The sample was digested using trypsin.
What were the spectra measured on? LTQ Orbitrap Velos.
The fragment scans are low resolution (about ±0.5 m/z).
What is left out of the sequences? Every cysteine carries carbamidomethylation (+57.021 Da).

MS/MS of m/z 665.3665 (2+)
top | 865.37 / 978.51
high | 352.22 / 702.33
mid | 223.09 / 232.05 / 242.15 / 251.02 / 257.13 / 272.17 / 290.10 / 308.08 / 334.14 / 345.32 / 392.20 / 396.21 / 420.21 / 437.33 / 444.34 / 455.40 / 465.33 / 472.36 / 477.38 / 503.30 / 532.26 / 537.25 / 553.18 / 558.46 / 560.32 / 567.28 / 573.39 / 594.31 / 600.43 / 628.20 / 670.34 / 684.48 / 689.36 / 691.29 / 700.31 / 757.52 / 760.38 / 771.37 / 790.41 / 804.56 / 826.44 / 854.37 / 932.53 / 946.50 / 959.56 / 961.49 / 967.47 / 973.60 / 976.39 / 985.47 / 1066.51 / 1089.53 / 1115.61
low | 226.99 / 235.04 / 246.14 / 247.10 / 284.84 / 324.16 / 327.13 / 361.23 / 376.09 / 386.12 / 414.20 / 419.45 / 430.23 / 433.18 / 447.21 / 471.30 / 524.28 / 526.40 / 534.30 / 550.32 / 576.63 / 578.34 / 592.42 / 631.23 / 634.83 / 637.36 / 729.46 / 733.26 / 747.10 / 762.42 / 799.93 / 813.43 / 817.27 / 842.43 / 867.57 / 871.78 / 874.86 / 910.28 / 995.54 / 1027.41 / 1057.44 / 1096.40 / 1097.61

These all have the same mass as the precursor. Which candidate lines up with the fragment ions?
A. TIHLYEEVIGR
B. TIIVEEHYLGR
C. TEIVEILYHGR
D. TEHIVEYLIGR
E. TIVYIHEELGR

TIHLYEEVIGR, candidate A. The matched b and y ions number 16 for A, 6 for B, 6 for C, 6 for D and 7 for E.

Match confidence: 0.99
Fragment matches: 232.05 [y2]; 345.32 [y3]; 444.34 [y4]; 573.39 [y5]; 702.33 [y6]; 865.37 [y7]; 978.51 [y8]; 1115.61 [y9]; 558.46 [y9 2+]; 352.22 [b3]; 465.33 [b4]; 628.20 [b5]; 985.47 [b8]; 961.49 [y8-NH3]; 334.14 [b3-H2O]; 447.21 [b4-H2O]; 967.47 [b8-H2O]; 324.16 [a3]; 437.33 [a4]